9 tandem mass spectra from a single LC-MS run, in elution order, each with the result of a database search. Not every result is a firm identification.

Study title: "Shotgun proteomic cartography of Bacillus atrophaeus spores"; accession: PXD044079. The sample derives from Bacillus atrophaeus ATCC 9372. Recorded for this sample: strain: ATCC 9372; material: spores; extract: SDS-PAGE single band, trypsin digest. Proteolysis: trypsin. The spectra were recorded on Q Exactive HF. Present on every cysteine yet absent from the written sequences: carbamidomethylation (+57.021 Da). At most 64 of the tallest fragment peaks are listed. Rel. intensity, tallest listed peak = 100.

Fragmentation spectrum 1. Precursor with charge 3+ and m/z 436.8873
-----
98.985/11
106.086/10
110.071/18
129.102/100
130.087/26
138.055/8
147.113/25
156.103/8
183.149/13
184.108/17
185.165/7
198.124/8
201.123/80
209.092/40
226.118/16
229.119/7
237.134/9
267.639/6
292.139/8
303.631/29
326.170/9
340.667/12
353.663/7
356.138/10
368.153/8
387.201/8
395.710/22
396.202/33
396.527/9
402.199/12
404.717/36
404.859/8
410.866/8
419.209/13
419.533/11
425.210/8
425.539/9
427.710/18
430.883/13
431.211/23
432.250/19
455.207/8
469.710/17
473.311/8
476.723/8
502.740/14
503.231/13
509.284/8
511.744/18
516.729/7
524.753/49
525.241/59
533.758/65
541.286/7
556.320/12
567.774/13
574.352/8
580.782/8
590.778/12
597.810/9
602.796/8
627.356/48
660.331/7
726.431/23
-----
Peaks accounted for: {"147.113": "y1", "473.311": "y4", "574.352": "y5", "533.758": "y9++", "597.810": "y10++", "303.631": "b5++", "368.153": "b6++", "525.241": "b9++", "129.102": "y1-H2O", "130.087": "y1-NH3", "476.723": "y8-NH3++", "524.753": "y9-H2O++", "226.118": "b2-NH3", "516.729": "b9-NH3++", "430.883": "precursor-H2O+++", "431.211": "precursor-NH3+++"}
Peptide: NKPLDETVNLK + a calcium ion in place of two protons (+37.947 Da) (site open), probability 90%

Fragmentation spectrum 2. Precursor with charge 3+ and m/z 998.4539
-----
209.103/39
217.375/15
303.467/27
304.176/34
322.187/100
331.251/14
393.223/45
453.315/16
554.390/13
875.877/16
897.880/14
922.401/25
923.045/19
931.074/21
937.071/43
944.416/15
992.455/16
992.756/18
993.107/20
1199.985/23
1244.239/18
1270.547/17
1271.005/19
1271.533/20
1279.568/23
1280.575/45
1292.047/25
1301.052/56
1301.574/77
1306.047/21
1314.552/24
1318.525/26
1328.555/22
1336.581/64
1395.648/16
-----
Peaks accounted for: {"1318.525": "y11", "875.877": "y15++", "1301.052": "y23++", "1336.581": "y24++", "937.071": "y25+++", "322.187": "b3", "393.223": "b4", "1279.568": "b23++", "1292.047": "y23-H2O++", "304.176": "b3-H2O", "1270.547": "b23-H2O++", "992.455": "precursor-H2O+++", "209.103": "internal HA"}
Peptide: AIHAGFTSVMIDASHHPFEENVETTSK plus a calcium ion in place of two protons (+37.947 Da), site not determined, probability 40%

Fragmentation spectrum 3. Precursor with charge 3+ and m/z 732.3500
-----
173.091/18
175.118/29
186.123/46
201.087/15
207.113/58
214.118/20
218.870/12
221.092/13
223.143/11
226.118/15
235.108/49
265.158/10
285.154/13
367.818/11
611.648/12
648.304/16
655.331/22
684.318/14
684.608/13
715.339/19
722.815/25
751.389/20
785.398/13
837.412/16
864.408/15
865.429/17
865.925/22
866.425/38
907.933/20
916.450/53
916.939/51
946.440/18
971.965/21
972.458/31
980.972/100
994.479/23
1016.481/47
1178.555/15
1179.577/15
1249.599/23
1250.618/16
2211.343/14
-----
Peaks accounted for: none made
Peptide: unknown

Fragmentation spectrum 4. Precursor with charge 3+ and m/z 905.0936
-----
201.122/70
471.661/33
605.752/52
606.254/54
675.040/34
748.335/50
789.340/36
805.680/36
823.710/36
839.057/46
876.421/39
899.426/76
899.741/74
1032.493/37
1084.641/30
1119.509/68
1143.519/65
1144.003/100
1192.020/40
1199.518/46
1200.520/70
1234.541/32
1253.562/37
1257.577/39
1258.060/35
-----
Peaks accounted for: {"1032.493": "y9", "1119.509": "y10", "1143.519": "y20++", "1200.520": "y21++", "201.122": "b2", "1234.541": "b22++", "1192.020": "y21-NH3++", "899.426": "precursor-NH3+++"}
Peptide: SIINPFNQEEIATVSEGEREDAVK plus a calcium ion in place of two protons (+37.947 Da), site not determined, probability 40%

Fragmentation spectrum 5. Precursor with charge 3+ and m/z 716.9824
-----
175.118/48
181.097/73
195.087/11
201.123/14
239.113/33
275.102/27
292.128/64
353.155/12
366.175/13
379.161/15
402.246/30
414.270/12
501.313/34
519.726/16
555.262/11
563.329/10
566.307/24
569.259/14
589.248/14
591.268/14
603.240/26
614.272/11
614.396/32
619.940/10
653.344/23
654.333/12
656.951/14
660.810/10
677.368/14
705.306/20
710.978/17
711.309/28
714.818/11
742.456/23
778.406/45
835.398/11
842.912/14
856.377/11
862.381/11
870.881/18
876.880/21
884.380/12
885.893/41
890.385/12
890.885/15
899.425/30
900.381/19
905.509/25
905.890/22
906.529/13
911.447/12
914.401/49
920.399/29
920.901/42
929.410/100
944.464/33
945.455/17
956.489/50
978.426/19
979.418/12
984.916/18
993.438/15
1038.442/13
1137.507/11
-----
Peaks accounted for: {"175.118": "y1", "566.307": "y4", "653.344": "y5", "944.464": "y7", "885.893": "y14++", "929.410": "y15++", "619.940": "y15+++", "993.438": "y16++", "292.128": "b2", "379.161": "b3", "876.880": "y14-H2O++", "920.399": "y15-H2O++", "920.901": "y15-NH3++", "984.916": "y16-NH3++", "275.102": "b2-NH3", "710.978": "precursor-H2O+++", "711.309": "precursor-NH3+++"}
Peptide: YQSPIQYSAEYQSPFFR, carrying a calcium ion in place of two protons (+37.947 Da) at an undetermined site, probability 40%

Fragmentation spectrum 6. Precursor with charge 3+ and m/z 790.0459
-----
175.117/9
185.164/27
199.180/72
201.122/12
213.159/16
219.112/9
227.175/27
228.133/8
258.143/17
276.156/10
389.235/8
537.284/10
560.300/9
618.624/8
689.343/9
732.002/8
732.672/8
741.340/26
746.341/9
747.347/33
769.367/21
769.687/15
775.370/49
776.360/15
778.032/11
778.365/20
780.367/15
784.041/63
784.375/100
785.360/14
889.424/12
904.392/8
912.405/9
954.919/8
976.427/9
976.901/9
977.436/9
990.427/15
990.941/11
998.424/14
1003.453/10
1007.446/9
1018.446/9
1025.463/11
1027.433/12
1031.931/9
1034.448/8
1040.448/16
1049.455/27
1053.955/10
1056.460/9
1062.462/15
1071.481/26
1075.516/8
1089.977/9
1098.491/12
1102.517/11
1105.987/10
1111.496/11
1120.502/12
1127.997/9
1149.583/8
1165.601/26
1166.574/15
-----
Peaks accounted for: none made
Peptide: unassigned

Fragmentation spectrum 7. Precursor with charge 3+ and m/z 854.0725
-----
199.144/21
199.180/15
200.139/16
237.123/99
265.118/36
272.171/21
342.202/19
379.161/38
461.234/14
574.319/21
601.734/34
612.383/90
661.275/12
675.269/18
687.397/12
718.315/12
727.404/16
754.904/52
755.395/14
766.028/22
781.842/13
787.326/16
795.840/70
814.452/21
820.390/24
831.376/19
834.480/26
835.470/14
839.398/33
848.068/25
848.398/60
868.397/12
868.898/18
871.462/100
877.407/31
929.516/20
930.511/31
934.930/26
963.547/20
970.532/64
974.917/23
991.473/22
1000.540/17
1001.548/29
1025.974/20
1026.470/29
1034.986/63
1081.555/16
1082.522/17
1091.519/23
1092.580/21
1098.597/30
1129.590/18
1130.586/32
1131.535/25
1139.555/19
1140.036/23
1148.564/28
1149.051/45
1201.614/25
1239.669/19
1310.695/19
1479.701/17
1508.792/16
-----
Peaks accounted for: {"272.171": "y2", "612.383": "y6", "727.404": "y7", "814.452": "y8", "871.462": "y9", "970.532": "y10", "1098.597": "y11", "820.390": "y16++", "877.407": "y17++", "934.930": "y18++", "991.473": "y19++", "1034.986": "y20++", "1091.519": "y21++", "1148.564": "y22++", "265.118": "b2", "379.161": "b3", "1081.555": "y11-NH3", "868.397": "y17-H2O++", "868.898": "y17-NH3++", "1025.974": "y20-H2O++", "1026.470": "y20-NH3++", "1082.522": "y21-H2O++", "1139.555": "y22-H2O++", "1140.036": "y22-NH3++", "237.123": "a2", "848.068": "precursor-H2O+++", "848.398": "precursor-NH3+++"}
Peptide: TYNLSLDNGGEFLQVGSDGGLLPR + a calcium ion in place of two protons (+37.947 Da) (site open), probability 90%

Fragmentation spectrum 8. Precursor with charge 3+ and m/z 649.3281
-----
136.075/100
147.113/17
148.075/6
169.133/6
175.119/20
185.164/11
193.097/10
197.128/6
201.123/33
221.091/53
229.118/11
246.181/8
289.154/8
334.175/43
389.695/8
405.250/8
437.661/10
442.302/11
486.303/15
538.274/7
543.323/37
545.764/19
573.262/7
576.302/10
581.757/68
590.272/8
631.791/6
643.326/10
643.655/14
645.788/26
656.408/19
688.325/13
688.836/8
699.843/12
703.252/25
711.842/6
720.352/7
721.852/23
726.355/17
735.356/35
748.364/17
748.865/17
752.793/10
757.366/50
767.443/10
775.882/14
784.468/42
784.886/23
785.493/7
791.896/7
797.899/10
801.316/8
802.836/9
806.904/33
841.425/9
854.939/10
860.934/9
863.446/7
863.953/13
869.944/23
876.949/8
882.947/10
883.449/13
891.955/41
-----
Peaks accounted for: {"175.119": "y1", "486.303": "y4", "543.323": "y5", "656.408": "y6", "784.468": "y7", "721.852": "y13++", "757.366": "y14++", "806.904": "y15++", "538.274": "y15+++", "863.446": "y16++", "891.955": "y17++", "221.091": "b2", "334.175": "b3", "767.443": "y7-NH3", "748.364": "y14-H2O++", "797.899": "y15-H2O++", "854.939": "y16-NH3++", "882.947": "y17-H2O++", "883.449": "y17-NH3++", "193.097": "a2", "643.326": "precursor-H2O+++", "643.655": "precursor-NH3+++", "201.123": "internal SL", "136.075": "imm(Y)", "748.865": "y14-H2O++ 13C", "863.953": "y16++ 13C"}
Peptide: YGLVAFASSLDQIGPITR + a calcium ion in place of two protons (+37.947 Da) (site open), probability 90%

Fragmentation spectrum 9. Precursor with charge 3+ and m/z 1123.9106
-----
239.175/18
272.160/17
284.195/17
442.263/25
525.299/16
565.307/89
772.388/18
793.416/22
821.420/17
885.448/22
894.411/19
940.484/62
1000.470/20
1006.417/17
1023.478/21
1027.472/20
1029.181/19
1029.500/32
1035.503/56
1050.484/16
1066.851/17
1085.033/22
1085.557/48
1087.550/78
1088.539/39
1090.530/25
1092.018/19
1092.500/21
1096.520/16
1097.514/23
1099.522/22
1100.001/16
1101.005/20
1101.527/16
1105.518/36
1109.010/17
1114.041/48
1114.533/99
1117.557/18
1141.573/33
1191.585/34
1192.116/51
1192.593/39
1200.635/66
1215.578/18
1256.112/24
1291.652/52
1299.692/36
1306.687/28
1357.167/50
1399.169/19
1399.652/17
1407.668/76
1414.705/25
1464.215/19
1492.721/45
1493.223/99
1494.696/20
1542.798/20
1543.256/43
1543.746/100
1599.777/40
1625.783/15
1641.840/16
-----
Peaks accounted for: {"565.307": "y4", "793.416": "y6", "940.484": "y7", "1087.550": "y8", "1200.635": "y9", "1299.692": "y10", "1414.705": "y11", "1542.798": "y12", "1191.585": "y19++", "1256.112": "y20++", "1291.652": "y21++", "1357.167": "y22++", "1407.668": "y23++", "1464.215": "y24++", "1492.721": "y25++", "1543.256": "y26++", "1599.777": "y27++", "284.195": "b3", "442.263": "b5", "1641.840": "b15", "821.420": "b15++", "885.448": "b16++", "1035.503": "b19++", "1085.033": "b20++", "1141.573": "b21++", "1114.041": "y18-H2O++", "1399.169": "y23-NH3++", "1117.557": "precursor-H2O+++", "272.160": "internal LTG", "1493.223": "y25++ 13C", "1543.746": "y26++ 13C"}
Peptide: VALTGLTMAEHFRDVQGQDVLFFIDNIYR selected as M+1, probability 99%
Bonds covered: 19 of 28 | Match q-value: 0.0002